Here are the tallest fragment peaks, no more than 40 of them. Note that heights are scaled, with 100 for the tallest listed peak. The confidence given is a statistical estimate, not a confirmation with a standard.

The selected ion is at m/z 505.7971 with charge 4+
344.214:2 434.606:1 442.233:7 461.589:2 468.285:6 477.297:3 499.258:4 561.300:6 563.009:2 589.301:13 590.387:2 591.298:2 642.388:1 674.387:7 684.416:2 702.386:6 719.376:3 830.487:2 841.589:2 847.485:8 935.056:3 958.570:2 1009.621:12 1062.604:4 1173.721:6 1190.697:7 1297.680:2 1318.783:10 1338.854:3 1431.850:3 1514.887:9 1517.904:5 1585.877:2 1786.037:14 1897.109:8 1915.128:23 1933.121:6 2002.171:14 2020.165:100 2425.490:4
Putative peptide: RTPSFLKKSKKKEKVES
Posterior probability: 99%
Molecular formula: C90H158N26O26; Theoretical neutral mass: 2019.1841 Da; Error: -12.2 ppm; Backbone bonds with an ion: 11 of 16; Source protein: Beta-adducin (Add2, Q05764); Residues: 709-725; Order not shown by the fragments: R1-S4, S9-K10, E13-K14
Ions assigned:
344.214 2 ?
434.606 1 b11+++
442.233 7 b4
461.589 2 ?
468.285 6 ?
477.297 3 b12+++
499.258 4 ?
561.300 6 a5
563.009 2 b14+++
589.301 13 b5
590.387 2 ?
591.298 2 y5
642.388 1 b11-H2O++
674.387 7 a6
684.416 2 ?
702.386 6 b6
719.376 3 y6
830.487 2 b7
841.589 2 ?
847.485 8 y7
935.056 3 ?
958.570 2 b8
1009.621 12 ?
1062.604 4 y9
1173.721 6 b10
1190.697 7 y10
1297.680 2 ?
1318.783 10 y11
1338.854 3 ?
1431.850 3 y12
1514.887 9 ?
1517.904 5 ?
1585.877 2 ?
1786.037 14 b15
1897.109 8 b16-H2O
1915.128 23 b16
1933.121 6 ?
2002.171 14 ?
2020.165 100 parent
2425.490 4 ?

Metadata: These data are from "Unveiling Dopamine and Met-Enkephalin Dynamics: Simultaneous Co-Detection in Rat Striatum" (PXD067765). Sample organism: Rattus norvegicus. Experimental condition: material: striatal slice releasate; extract: C18 microbead capture. Prep note: protease digestion skipped. For these measurements the instrument was timsTOF Pro 2.